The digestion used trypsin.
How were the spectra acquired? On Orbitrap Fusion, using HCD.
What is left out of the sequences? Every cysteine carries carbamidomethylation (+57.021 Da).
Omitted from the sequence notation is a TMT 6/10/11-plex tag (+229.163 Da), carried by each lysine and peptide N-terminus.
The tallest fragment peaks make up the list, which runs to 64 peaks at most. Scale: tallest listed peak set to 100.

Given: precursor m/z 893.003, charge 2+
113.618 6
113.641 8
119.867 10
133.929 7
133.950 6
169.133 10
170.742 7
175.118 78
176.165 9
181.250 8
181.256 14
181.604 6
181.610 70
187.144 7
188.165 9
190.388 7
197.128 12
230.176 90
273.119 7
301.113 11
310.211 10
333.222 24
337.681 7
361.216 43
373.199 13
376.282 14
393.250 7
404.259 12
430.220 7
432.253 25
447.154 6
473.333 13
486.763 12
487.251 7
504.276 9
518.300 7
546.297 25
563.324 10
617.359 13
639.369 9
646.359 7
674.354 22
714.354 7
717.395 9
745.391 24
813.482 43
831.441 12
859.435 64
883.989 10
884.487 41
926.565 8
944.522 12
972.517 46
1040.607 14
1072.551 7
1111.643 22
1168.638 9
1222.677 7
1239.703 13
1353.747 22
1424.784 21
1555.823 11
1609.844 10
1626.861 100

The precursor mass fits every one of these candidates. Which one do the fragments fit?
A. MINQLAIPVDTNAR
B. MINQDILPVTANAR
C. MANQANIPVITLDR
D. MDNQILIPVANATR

MANQANIPVITLDR (C). b and y ions matched to peaks: 3 for A, 4 for B, 18 for C and 4 for D.

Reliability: almost certain
Peak assignments:
175.118  y1
504.276  y4
617.359  y5
813.482  y7
926.565  y8
1040.607  y9
1111.643  y10
1239.703  y11
1353.747  y12
1424.784  y13
361.216  b1
432.253  b2
546.297  b3
674.354  b4
745.391  b5
859.435  b6
972.517  b7
1168.638  b9
273.119  y2-NH3
487.251  y4-NH3
1222.677  y11-NH3
333.222  a1
404.259  a2
518.300  a3
646.359  a4
717.395  a5
944.522  a7
883.989  p-H2O 2+
884.487  p-NH3 2+
169.133  PV-CO internal
197.128  PV internal
310.211  IPV internal
639.369  PVITLD internal